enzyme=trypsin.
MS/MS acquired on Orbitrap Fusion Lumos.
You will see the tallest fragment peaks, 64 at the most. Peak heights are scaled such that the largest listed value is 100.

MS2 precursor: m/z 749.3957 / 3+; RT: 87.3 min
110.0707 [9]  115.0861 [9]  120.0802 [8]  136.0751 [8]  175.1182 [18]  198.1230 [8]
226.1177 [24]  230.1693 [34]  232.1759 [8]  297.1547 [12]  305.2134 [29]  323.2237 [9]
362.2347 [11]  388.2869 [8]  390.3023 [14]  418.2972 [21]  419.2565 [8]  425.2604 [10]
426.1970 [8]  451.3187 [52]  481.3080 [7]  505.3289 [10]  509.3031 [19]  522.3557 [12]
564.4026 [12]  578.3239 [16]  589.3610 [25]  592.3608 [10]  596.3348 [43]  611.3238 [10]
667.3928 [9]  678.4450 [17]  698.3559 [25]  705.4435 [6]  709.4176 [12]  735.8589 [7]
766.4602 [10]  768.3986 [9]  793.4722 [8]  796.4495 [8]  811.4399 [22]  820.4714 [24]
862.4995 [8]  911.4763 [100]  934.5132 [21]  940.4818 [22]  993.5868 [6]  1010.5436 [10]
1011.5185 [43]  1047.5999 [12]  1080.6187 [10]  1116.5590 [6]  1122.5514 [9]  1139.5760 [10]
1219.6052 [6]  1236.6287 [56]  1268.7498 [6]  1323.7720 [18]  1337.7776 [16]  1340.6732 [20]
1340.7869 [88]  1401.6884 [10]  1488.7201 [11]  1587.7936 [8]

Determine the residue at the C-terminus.
Arginine, i.e. R.

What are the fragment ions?
- 175.1182: y1
- 425.2604: y3
- 611.3238: y5
- 698.3559: y6
- 811.4399: y7
- 940.4818: y8
- 1011.5185: y9
- 1139.5760: y10
- 1236.6287: y11
- 362.2347: b1
- 509.3031: b2
- 596.3348: b3
- 709.4176: b4
- 796.4495: b5
- 911.4763: b6
- 1010.5436: b7
- 1122.5514: y10-NH3
- 1219.6052: y11-NH3
- 578.3239: b3-H2O
- 481.3080: a2
- 198.1230: int. PQ-CO
- 226.1177: int. PQ
- 297.1547: int. PQA
- 426.1970: int. PQAE
- 110.0707: H immonium
- 120.0802: F immonium
- 305.2134: intact tag

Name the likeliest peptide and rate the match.
[+304.2071]-GFSLSDVPQAEISGEHLR
Probability correct: 99%
Probably mixed in: [+304.2071]-LSSLDNLK[+304.2071] (2+), giving y1 451.3187, b2 505.3289, y2 564.4026, b3 592.3608, y3 678.4450, b4 705.4435, y4 793.4722, b5 820.4714, b6 934.5132, y6 993.5868, b7 1047.5999, y7 1080.6187